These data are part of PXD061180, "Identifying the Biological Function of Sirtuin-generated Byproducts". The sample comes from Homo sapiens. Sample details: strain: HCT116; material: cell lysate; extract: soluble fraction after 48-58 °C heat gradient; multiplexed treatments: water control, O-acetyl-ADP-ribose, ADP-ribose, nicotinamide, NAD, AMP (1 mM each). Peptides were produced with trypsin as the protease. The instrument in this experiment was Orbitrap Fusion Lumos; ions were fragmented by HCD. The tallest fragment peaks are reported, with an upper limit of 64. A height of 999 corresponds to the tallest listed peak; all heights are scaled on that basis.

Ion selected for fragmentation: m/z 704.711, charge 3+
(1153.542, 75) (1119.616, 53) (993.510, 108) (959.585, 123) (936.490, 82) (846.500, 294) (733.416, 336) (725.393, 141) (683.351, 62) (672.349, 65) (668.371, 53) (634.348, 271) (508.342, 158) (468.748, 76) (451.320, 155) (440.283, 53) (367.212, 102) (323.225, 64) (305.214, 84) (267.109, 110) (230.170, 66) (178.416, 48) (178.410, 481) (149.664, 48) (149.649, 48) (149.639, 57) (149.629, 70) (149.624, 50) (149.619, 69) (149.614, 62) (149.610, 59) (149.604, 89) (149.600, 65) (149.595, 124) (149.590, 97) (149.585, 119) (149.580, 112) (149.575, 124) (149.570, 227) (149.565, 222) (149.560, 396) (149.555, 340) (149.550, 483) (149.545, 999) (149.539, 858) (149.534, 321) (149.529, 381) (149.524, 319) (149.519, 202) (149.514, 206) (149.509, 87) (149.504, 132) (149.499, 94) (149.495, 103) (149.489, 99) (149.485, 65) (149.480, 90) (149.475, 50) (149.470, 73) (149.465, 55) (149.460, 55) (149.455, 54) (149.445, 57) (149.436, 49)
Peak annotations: 305.214: intact tag, 451.320: y1, 468.748: y6(2+), 508.342: y2, 634.348: b4, 668.371: y3, 725.393: y4, 733.416: b5, 846.500: b6, 936.490: y6, 959.585: b7, 993.510: y7, 1119.616: b8, 1153.542: y8
Match: (tmtpro)-SGANVLIC(cam)GPNGC(cam)GK(tmtpro) - 0.99
Mods: a TMTpro tag on the N-terminus, carbamidomethylation on C8, carbamidomethylation on C13 and a TMTpro tag on K15 | Formula: C76[13C]14H152N22[15N]4O27S2 | Calculated mass: 2111.1113 Da | Matched intensity: 20% | Backbone bonds with an ion: 10 of 14 | Source protein: ATP-binding cassette sub-family D member 3 (ABCD3, P28288) | Protein's organism: Homo sapiens | Measured neutral mass: 2111.111 Da | Residues the ladder does not order: S1-N4, P10-N11